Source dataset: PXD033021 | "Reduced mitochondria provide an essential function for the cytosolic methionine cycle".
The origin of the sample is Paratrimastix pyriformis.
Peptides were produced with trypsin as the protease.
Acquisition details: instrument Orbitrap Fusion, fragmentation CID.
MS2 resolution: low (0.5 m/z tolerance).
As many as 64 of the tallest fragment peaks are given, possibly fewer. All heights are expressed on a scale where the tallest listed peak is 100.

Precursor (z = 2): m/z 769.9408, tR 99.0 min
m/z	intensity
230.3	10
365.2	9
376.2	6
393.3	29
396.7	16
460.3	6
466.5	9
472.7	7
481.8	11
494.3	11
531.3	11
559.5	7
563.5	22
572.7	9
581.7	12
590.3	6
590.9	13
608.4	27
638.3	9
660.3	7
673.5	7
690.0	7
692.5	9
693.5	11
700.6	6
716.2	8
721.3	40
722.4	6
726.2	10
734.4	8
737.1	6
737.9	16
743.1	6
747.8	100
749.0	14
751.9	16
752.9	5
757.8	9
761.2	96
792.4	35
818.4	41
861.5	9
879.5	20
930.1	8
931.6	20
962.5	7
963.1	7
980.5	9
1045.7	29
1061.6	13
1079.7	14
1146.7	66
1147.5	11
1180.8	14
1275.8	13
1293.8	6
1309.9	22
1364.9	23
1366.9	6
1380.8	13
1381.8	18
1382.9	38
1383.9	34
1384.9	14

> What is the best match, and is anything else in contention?
[+229.1629]-YTNLASTVTLAR (secure)

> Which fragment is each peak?
precursor-H2O++ = 761.2; y_11 = 1146.7; y_8 = 818.4; b_5 = 792.4; y_10 = 1045.7; b_1 = 393.3; b_3 = 608.4; b_11 = 1364.9; b_6 = 879.5; y_9 = 931.6; b_8 = 1079.7; b_9 = 1180.8; b_10-H2O = 1275.8; b_8-H2O = 1061.6; b_2 = 494.3; a_4 = 693.5; b_6-H2O = 861.5; b_7 = 980.5; a_1 = 365.2; y_9++ or a_2 = 466.5; y_5 = 559.5; b_7-H2O = 962.5; y_6 = 660.3; b_3-H2O = 590.3; y_4 = 460.3; b_10 = 1293.8